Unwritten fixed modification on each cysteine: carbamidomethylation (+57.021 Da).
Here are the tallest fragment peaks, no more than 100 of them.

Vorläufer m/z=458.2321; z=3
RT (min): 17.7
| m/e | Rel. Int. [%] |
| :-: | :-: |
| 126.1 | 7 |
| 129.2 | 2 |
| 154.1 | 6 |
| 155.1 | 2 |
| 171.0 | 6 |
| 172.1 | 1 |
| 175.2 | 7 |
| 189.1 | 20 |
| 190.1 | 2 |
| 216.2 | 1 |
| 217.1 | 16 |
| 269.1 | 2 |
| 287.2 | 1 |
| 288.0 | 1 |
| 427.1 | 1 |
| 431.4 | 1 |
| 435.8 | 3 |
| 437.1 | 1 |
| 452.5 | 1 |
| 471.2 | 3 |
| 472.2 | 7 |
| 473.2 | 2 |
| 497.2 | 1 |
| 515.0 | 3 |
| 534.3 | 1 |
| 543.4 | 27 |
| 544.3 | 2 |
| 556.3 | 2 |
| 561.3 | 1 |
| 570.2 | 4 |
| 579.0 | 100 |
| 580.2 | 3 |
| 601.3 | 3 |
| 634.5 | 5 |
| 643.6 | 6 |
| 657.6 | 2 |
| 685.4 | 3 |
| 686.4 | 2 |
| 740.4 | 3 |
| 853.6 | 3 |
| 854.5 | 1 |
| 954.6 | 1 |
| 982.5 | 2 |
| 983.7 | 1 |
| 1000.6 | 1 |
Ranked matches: {"SEAGSALREPAER": 0.99}
PTMs: none
Molecular formula: C55H93N19O22
Bonds covered: 9 of 12
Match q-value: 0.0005
Protein: Quinolinate synthase (nadA, A0A2N9AQX7)
Species: Methylorubrum extorquens
Fragment assignments:
175.2  y1
472.2  y4
601.3  y5
435.8  y7++
471.2  y8++
515.0  y9++
543.4  y10++
579.0  y11++
643.6  y12++
217.1  b2
740.4  y6-NH3
634.5  y12-H2O++
189.1  a2
473.2  y4 M+1

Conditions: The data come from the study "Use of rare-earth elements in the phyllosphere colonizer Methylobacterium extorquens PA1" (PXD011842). The material is from Methylorubrum extorquens PA1. Conditions of this sample: strain: PA1; material: bacterial cells. Enzyme: trypsin. These are HCD spectra acquired on Orbitrap Fusion. Fragments were measured at unit resolution, so match them within 0.5 m/z.